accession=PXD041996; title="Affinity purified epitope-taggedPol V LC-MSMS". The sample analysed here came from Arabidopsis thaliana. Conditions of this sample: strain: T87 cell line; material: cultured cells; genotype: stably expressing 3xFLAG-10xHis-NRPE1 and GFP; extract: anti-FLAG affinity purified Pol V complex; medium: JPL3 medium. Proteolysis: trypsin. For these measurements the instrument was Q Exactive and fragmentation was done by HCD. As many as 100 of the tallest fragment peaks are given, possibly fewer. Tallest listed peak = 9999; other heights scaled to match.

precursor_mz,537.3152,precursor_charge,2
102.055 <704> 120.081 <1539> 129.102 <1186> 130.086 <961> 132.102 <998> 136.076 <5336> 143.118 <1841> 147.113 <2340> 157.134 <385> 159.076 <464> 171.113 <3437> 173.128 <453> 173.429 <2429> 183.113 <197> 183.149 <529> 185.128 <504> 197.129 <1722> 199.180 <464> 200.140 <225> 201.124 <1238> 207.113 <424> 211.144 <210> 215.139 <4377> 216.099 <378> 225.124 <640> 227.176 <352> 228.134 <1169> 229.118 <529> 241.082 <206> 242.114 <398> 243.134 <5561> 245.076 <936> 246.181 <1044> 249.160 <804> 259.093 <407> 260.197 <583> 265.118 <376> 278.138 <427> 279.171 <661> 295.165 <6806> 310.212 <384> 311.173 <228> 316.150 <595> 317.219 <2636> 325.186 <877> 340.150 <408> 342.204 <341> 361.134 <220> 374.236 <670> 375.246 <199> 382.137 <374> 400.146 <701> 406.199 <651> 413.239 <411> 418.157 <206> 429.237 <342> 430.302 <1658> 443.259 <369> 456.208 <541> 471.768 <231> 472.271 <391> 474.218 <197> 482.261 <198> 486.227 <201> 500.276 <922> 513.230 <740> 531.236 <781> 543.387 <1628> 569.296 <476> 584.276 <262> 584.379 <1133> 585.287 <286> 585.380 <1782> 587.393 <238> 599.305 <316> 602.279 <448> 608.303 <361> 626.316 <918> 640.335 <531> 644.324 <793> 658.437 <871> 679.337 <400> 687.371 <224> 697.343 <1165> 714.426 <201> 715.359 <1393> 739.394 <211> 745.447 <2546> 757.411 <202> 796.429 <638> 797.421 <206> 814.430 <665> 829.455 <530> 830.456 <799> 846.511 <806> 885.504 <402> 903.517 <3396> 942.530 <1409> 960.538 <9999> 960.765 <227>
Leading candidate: IGGTSDLLAVK - almost certain
Modifications: none; Monoisotopic mass: 1072.6128 Da; Error: +2.8 ppm; Bonds covered: 9 of 10; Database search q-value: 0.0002
Assignments: 147.11 y1, 246.18 y2, 317.22 y3, 430.30 y4, 543.39 y5, 745.45 y7, 903.52 y9, 960.54 y10, 171.11 b2, 228.13 b3, 531.24 b6, 644.32 b7, 757.41 b8, 129.10 y1-H2O, 130.09 y1-NH3, 885.50 y9-H2O, 443.26 y9-H2O 2+, 942.53 y10-H2O, 471.77 y10-H2O 2+, 311.17 b4-H2O, 513.23 b6-H2O, 626.32 b7-H2O, 739.39 b8-H2O, 143.12 a2, 200.14 a3, 216.10 int(GGT), 316.15 int(SDL), 342.20 int(DLL), 361.13 int(GTSD), 413.24 int(DLLA), 429.24 int(SDLL)